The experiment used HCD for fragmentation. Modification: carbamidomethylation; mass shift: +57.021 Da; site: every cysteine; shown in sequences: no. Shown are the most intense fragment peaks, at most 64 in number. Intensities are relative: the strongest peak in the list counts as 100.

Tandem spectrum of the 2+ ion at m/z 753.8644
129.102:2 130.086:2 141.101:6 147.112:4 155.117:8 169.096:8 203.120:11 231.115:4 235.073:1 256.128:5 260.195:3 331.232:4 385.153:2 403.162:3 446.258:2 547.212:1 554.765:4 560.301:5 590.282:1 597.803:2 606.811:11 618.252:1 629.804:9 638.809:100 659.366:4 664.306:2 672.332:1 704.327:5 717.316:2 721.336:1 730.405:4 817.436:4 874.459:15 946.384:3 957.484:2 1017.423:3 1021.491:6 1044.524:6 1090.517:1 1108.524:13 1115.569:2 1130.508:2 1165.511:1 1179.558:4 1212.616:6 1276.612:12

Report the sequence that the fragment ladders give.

From precursor m/z 753.8644 and charge 2+, the neutral mass comes to 1505.714 Da.

The y ladder begins at 19.018 (water plus a proton) and is read from the C-terminus:
y1 147.112: +128.094 = K
y2 260.195: +113.083 = L/I
y3 331.232: +71.037 = A
y4 446.258: +115.026 = D
y5 560.301: +114.043 = N
y6 659.366: +99.065 = V
y7 730.405: +71.039 = A
y8 817.436: +87.031 = S
y9 874.459: +57.023 = G
y10 1021.491: +147.032 = M(+15.99)
y11 1108.524: +87.033 = S
y12 1179.558: +71.034 = A
y13 1276.612: +97.054 = P
Remaining mass between the last y ion and MH+: 230.11 = a gap that may be E + T, or M + V (this step gives no order)

Partial sequence: <230.11>PASM[+15.9949]GSAVNDALK. L is written for L/I.

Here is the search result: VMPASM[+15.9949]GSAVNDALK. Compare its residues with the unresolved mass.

230.11 = VM (calculated 230.109)
The whole peptide comes to 1505.722 Da, against 1505.714 measured.

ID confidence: 99%
Peak identities:
129.10  y1-H2O+
130.09  y1-NH3+
141.10  int PA-CO
147.11  y1+
169.10  int PA
203.12  a2+
231.12  b2+
235.07  int SM[+15.9949]
256.13  int PAS
260.20  y2+
331.23  y3+
403.16  int PASM[+15.9949]
446.26  y4+
547.21  int PASM[+15.9949]GS
554.77  y11++
560.30  y5+
590.28  y12++
606.81  y13-CH4SO++
629.80  y13-H2O++
638.81  y13++
659.37  y6+
672.33  y14-CH4SO++
704.33  y14++
730.41  y7+
817.44  y8+
874.46  y9+
1021.49  y10+
1044.52  y11-CH4SO+
1090.52  y11-H2O+
1108.52  y11+
1115.57  y12-CH4SO+
1179.56  y12+
1212.62  y13-CH4SO+
1276.61  y13+